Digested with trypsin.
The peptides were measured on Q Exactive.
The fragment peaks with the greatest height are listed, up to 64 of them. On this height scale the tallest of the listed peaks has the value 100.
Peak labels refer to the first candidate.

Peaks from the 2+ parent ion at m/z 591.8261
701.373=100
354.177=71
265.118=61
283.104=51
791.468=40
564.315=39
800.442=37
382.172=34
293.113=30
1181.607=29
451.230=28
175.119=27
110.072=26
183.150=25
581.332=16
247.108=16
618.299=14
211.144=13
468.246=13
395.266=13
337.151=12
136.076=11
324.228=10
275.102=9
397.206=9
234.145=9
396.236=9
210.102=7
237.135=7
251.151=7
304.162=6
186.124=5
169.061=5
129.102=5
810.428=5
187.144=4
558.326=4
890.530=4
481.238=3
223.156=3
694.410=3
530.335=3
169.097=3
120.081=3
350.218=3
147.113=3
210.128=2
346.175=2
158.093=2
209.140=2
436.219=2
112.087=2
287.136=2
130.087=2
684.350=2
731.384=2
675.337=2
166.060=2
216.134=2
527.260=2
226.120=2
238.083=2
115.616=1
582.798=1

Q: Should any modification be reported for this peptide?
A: No, nothing to report.

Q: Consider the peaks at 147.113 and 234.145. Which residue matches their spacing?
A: Peak-to-peak difference 87.032; matches serine (S), residue mass 87.032.

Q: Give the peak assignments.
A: y1 +K at 147.113, y2 +S at 234.145, y3 +Y at 397.206, y4 +A at 468.246, y5 +L at 581.332, y6 +I at 694.410, y7 +P at 791.468, y7²⁺ at 396.236, y8 +V at 890.530, b2 +EY at 293.113, y1-H2O at 129.102, y1-NH3 at 130.087, y2-H2O at 216.134, b2-H2O at 275.102, a2 at 265.118, internal PIL at 324.228, internal PILA at 395.266, internal PILAY at 558.326, immonium Y at 136.076

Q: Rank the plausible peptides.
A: {"EYVPILAYSK": "near certain"}

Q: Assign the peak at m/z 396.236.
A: m/z 396.236 is due to y7²⁺, that is, the last 7 residues (PILAYSK), charge 2+.

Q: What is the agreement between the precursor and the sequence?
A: Calculated m/z 591.8239 implies an error of +3.7 ppm.